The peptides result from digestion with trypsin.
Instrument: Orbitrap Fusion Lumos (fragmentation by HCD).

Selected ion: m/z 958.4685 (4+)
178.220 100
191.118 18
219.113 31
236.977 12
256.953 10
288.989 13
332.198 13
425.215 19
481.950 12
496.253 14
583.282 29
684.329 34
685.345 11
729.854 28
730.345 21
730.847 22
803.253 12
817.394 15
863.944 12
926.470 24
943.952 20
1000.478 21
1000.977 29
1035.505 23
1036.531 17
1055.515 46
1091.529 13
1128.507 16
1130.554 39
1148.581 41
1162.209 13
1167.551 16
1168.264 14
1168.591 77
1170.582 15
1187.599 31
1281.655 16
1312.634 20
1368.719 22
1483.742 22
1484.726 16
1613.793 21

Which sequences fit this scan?
AFITEDKTELYM[Oxidation]LFINC[Carbamidomethyl]LEDSILEK[GG]TSAYSR
Reliability: 0.99
Could also be: none

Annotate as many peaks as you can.
y9 = 1168.59; y8 = 1055.52; b10 = 1148.58; y18^2+ = 1130.55; y6 = 684.33; b2 = 219.11; y16^2+ iso1 = 1000.98; y5 = 583.28; b12^2+ = 729.85; y7 = 926.47; b9 = 1035.51; y12 = 1483.74; y11 = 1368.72; y16^2+ = 1000.48; y3 = 425.22; a2 = 191.12; y4 = 496.25; b3 = 332.20

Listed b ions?
b2, b3, b9, b10 and b12.